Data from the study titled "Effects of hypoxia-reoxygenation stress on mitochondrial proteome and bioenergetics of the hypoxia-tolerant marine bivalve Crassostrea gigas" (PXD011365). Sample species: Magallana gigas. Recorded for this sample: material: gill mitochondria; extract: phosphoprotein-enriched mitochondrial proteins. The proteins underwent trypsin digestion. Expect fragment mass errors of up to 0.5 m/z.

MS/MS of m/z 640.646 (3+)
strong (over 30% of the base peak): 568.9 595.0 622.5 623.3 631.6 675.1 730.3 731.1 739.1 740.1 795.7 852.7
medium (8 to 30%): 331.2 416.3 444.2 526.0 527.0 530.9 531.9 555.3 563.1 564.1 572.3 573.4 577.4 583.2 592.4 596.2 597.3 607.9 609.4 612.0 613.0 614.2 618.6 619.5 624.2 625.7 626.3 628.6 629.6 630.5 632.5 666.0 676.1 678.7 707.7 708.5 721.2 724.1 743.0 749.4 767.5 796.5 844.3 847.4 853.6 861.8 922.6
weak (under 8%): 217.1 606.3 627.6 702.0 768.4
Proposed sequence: SENLQC[Carbamidomethyl]KPPVNSYQQK (prob. 90%)
Modifications: carbamidomethylation on C6 | Molecular formula: C81H130N24O28S | Explained intensity: 35% | Bonds covered: 6 of 15
Fragment annotation: 217.1 b2; 331.2 b3; 444.2 b4; 530.9 y9^2 or y13^3; 555.3 b5-NH3; 572.3 b5; 577.4 b10^2; 595.0 y10^2; 675.1 y11^2; 739.1 y12^2; 749.4 y6-H2O; 767.5 y6; 768.4 y6+i; 795.7 y13^2; 852.7 y14^2